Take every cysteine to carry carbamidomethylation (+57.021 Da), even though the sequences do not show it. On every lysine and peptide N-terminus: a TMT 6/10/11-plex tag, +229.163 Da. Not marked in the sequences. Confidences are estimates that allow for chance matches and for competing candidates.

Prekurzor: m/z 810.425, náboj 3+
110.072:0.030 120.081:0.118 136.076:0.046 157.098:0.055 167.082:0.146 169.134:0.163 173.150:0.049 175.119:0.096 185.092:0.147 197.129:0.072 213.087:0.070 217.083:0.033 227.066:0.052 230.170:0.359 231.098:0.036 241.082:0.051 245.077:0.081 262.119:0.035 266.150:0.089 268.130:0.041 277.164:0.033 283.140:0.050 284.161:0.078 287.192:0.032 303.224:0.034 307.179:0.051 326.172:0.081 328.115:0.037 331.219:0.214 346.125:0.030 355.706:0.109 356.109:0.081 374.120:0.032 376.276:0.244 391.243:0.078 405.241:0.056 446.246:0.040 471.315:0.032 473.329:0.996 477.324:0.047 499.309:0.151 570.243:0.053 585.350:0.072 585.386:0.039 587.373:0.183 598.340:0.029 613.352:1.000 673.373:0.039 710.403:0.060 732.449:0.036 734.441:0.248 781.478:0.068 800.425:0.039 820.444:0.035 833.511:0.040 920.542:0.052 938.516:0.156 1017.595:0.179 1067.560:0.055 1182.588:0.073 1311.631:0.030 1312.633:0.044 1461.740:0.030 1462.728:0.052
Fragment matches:
- y1 +K, 376.276
- y2 +P, 473.329
- y3 +N, 587.373
- y4 +F, 734.441
- y5 +V, 833.511
- y6 +S, 920.542
- y7 +P, 1017.595
- b1 +T, 331.219
- b3 +PA, 499.309
- b4 +N, 613.352
- b5 +P, 710.403
- b7 +VE, 938.516
- b8 +E, 1067.560
- b9 +D, 1182.588
- b10 +E, 1311.631
- a1, 303.224
- a3, 471.315
- int PS-CO, 157.098
- int PS-H2O, 167.082
- int PV-CO, 169.134
- int PS, 185.092
- int PV, 197.129
- int ET-H2O, 213.087
- int ED-CO, 217.083
- int ED-H2O, 227.066
- int ET, 231.098
- int ED, 245.077
- int FN, 262.119
- int PSV-H2O, 266.150
- int PAN, 283.140
- int PSV, 284.161
- int PVE, 326.172
- int DET-H2O, 328.115
- int DET, 346.125
- int EED-H2O, 356.109
- int EED, 374.120
- int PVEED, 570.243
- imm F, 120.081
- tag ion, 230.170
- b10 isotope, 1312.633
Ranking:
* TPANPVEEDETPSVFNPK	high, 99%
Molecular formula: C102[13C]8H171N23[15N]2O36
Calculated mass: 2428.2528 Da
Share of listed intensity explained: 83%
Cleavages seen: 15 of 17
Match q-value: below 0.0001
Taxon: Drosophila melanogaster

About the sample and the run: The sample is from Drosophila melanogaster. The sample: extract: iPOND streptavidin pull-down of EdU-labelled nascent chromatin; multiplexed conditions: EdU pulse and thymidine chase replicates. Protein cleavage by trypsin. The technique used to fragment the peptides was HCD.